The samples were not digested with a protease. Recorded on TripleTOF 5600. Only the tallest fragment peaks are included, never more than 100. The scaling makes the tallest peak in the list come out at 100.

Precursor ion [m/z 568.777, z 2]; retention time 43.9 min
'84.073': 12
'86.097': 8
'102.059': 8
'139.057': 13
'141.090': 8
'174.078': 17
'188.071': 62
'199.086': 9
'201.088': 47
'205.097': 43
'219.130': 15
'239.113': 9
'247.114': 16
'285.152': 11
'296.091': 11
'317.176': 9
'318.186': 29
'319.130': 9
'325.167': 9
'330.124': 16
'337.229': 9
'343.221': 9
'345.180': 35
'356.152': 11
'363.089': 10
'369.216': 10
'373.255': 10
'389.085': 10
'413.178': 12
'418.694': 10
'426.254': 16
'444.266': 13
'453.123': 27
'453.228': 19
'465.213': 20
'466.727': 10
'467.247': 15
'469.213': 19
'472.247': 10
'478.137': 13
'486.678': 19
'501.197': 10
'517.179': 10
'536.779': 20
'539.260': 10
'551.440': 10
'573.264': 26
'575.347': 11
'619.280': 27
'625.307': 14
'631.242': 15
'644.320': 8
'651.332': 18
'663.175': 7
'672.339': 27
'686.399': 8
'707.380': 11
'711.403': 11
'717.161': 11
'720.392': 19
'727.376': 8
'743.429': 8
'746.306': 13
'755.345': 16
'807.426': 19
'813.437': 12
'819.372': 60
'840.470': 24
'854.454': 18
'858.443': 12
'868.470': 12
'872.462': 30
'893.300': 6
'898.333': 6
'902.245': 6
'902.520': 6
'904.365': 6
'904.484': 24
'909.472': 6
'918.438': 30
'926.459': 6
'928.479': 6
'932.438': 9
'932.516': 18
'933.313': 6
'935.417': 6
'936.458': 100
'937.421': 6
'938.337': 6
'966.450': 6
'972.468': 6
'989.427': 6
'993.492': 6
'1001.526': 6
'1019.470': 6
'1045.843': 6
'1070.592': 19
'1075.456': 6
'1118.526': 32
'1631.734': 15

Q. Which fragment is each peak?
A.
L/I immonium: 86.097
b(2): 201.088
y(1): 205.097
y(2): 318.186
b(3): 330.124
y(3): 465.213
b(8)++: 466.727
precursor-CH4SO++: 536.779
b(5): 573.264
b(6): 672.339
y(5): 720.392
y(6): 807.426
b(7): 819.372
y(7)-CH4SO: 872.462
y(7)-H2O: 918.438
b(8): 932.438
y(7): 936.458

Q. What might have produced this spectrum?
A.
1. AEESRVM(ox)LW (0.99)

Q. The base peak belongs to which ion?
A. Peak m/z 936.458 -> y(7): the last 7 residues (ESRVMLW), charge 1+.

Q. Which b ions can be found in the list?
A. b2, b3, b5, b6, b7 and b8.

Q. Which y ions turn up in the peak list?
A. y1, y2, y3, y5, y6 and y7.

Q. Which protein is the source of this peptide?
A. Oxysterol-binding protein 1 (OSBP, P22059), residues 673 to 681.